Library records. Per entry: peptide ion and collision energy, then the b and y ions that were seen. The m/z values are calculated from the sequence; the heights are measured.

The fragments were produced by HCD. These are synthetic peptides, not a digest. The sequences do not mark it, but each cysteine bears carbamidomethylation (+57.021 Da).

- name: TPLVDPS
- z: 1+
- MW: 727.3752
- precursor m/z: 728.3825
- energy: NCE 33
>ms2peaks
199.108,29 b2 | 203.103,47 y2 | 312.192,100 b3
318.130,10 y3 | 411.260,31 b4 | 526.287,75 b5
627.335,8 y6
$$$$

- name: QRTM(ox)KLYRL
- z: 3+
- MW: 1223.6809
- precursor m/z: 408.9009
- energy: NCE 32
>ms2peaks
132.102,2 y1 | 193.611,1 b3++ | 282.679,3 y4++
285.167,6 b2 | 288.203,10 y2 | 386.215,9 b3
387.718,2 b6++ | 451.266,100 y3 | 469.250,11 b7++
470.768,1 y7++ | 533.250,6 b4 | 548.818,3 y8++
564.350,67 y4 | 661.345,4 b5 | 692.445,11 y5
$$$$

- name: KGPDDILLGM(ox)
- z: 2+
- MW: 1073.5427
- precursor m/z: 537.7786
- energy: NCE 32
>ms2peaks
166.053,66 y1 | 223.075,100 y2 | 336.159,17 y3
370.203,1 b7++ | 398.203,4 b4 | 449.243,3 y4
513.230,8 b5 | 626.314,21 b6 | 739.398,41 b7
852.483,32 b8 | 909.504,14 b9
$$$$

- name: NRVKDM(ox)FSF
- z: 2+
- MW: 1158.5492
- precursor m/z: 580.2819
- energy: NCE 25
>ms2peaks
166.086,11 y1 | 253.118,25 y2 | 271.151,14 b2
370.220,14 b3 | 380.692,8 b6++ | 400.187,7 y3
454.226,63 b7++ | 497.742,100 b8++ | 498.315,27 b4
547.222,15 y4 | 613.342,40 b5 | 662.249,4 y5
760.377,17 b6 | 790.344,5 y6 | 889.412,10 y7
907.445,11 b7
$$$$

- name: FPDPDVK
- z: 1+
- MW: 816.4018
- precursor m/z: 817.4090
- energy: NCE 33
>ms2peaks
147.113,6 y1 | 245.128,6 b2 | 246.181,45 y2
360.155,16 b3 | 361.208,7 y3 | 458.261,100 y4
572.235,23 b5 | 573.288,5 y5 | 670.341,13 y6
671.304,12 b6
$$$$

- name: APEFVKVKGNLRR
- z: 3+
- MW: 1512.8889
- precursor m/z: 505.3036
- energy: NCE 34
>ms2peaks
169.097,16 b2 | 175.119,19 y1 | 298.140,8 b3
308.188,2 y5++ | 372.235,6 y6++ | 421.770,16 y7++
445.208,2 b4 | 485.817,43 y8++ | 535.351,44 y9++
608.885,100 y10++ | 615.369,5 y5 | 673.407,100 y11++
721.933,24 y12++ | 743.464,3 y6 | 842.532,2 y7
$$$$

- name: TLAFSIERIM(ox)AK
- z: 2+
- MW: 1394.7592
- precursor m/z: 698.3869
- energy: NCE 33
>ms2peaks
147.113,10 y1 | 215.139,100 b2 | 218.150,13 y2
286.176,57 b3 | 365.185,7 y3 | 433.245,3 b4
438.752,1 y7++ | 478.269,3 y4 | 482.268,5 y8++
520.277,2 b5 | 555.802,17 y9++ | 591.321,34 y10++
634.370,9 y5 | 647.863,8 y11++ | 763.413,15 y6
876.497,13 y7 | 918.504,7 b8 | 963.529,38 y8
1031.588,4 b9 | 1110.598,27 y9 | 1178.624,4 b10
1181.635,35 y10 | 1249.661,2 b11
$$$$